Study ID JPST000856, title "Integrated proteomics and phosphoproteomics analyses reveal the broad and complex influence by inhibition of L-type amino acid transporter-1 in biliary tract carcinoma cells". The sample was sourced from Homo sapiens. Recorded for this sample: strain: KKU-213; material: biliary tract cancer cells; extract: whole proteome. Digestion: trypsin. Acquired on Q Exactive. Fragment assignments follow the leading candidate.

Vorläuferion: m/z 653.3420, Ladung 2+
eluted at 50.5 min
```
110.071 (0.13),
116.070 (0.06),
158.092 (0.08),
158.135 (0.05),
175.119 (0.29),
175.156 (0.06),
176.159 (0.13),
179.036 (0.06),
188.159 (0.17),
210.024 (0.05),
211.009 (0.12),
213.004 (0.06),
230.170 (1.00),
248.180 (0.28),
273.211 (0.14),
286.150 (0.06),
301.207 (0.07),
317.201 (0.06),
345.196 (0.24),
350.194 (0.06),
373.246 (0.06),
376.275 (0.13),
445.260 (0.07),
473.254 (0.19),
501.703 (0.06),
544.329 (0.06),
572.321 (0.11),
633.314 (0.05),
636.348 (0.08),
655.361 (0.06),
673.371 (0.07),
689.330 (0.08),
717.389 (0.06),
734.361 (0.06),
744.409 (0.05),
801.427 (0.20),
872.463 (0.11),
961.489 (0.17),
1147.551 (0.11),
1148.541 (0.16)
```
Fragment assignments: 158.092: y1-NH3+; 175.119: y1+; 230.170: intact tag; 286.150: y2-NH3+; 317.201: a1+; 345.196: b1+; 445.260: a2+; 473.254: b2+; 544.329: a3+; 572.321: b3+; 633.314: y6+; 655.361: b4-H2O+; 673.371: b4+; 734.361: y7+; 744.409: b5+; 801.427: b6+; 872.463: b7+; 961.489: y9+
Putative peptide: [TMT6plex]-DQVTAGAMQR (confident, 99%)
Mods: a TMT 6/10/11-plex tag on the N-terminus
Elemental formula: C50[13C]4H93N16[15N]O18S
Precursor mass error: -1.2 ppm
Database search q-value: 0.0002
From protein: Endonuclease III-like protein 1 (NTHL1, P78549)
Residues: 136-145
Organism: Homo sapiens